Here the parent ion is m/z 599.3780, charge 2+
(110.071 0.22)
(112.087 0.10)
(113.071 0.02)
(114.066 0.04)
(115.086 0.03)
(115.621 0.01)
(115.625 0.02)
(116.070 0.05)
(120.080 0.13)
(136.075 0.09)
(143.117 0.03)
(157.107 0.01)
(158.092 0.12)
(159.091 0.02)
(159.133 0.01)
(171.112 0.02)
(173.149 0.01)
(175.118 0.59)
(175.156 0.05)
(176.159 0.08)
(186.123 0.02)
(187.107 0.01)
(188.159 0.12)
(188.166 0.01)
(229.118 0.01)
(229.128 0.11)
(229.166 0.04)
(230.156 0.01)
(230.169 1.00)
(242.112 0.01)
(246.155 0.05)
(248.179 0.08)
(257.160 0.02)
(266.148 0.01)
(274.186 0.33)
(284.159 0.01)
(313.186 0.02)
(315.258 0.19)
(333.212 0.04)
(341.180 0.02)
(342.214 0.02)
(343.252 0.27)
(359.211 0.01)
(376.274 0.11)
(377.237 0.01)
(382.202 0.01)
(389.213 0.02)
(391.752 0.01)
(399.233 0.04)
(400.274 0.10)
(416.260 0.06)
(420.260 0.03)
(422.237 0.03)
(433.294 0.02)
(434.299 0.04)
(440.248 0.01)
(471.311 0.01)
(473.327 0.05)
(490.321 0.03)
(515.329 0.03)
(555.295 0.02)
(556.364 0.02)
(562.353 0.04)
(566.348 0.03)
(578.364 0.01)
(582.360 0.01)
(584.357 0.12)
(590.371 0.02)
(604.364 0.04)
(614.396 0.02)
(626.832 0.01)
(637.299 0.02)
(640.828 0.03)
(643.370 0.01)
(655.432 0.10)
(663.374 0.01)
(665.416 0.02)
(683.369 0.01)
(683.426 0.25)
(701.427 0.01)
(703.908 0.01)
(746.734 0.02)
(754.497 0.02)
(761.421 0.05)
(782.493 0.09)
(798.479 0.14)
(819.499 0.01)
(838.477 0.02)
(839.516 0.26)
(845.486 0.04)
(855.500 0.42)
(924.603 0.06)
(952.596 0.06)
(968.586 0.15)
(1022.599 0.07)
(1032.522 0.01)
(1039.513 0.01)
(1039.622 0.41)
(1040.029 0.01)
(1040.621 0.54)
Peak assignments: 112.087 Imm-R-NH3; 157.107 y1-H2O; 158.092 y1-NH3; 175.118 y1; 229.128 y2-NH3; 230.169 intact tag; 242.112 GPS internal; 246.155 y2; 266.148 PSV-H2O internal; 284.159 PSV internal; 315.258 a1; 341.180 GPSV internal; 342.214 y3-NH3; 343.252 b1; 399.233 y4-NH3; 400.274 b2; 416.260 y4; 440.248 PSVVG internal; 515.329 y5; 556.364 a4; 566.348 b4-H2O; 584.357 b4; 590.371 precursor-H2O²⁺; 614.396 y6; 655.432 a5; 665.416 b5-H2O; 683.426 b5; 701.427 y7; 754.497 a6; 782.493 b6; 798.479 y8; 838.477 y9-NH3; 839.516 b7; 855.500 y9; 924.603 a8; 952.596 b8
Best candidate: (tmt)-LGPSVVGLAR (confidence 0.99)
Chemical formula: C51[13C]4H97N14[15N]O14
Monoisotopic mass: 1196.7444 Da
Precursor error: -2.5 ppm
Matched intensity: 55%
Cleavages seen: 9 of 9
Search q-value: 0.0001
Protein match: Protein RRP5 homolog (PDCD11, Q14690)
Taxon: Homo sapiens

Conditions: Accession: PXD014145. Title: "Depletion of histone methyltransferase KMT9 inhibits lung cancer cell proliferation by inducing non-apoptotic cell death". The sample was taken from Homo sapiens. Recorded for this sample: strain: A549; material: cells; time: 3 days after transfection; medium: DMEM with 10% fetal calf serum; mixed conditions: siControl and siKMT9alpha knock-down, 4 replicates each. The proteins were cleaved with trypsin. MS2 spectra: HCD, acquired on Q Exactive.